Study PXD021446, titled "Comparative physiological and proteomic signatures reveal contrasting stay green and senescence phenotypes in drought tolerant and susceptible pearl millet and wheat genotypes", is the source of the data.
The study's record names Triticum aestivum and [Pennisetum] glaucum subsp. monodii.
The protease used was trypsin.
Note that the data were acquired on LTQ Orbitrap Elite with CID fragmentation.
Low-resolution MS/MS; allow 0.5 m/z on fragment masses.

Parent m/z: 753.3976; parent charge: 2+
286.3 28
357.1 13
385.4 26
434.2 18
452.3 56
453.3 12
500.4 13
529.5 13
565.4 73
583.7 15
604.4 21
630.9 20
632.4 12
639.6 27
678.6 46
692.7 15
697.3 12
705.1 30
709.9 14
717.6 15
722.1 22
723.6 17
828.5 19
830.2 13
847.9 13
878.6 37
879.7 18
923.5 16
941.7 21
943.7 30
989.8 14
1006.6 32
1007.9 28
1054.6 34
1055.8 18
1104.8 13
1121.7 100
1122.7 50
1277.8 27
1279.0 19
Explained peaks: y4 (452.3), y5 (565.4), y6 (678.6), y8 (878.6), y9 (1006.6), y10 (1121.7), y12 (1277.8), y12^2 (639.6), b3 (286.3), b4 (385.4), b5 (500.4), b8 (828.5), b9 (941.7), b10 (1054.6), y4-H2O (434.2), b9-H2O (923.5), y4 M+1 (453.3), y8 M+1 (879.7), y10 M+1 (1122.7), y12 M+1 (1279.0)
Possible sequences:
1. DLGVDQEALLGTFK (99%)
PTMs: none; Monoisotopic mass: 1504.7773 Da; Mass error: +2.2 ppm; Cleavages seen: 8 of 13; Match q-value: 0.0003; Measured neutral mass: 1504.781 Da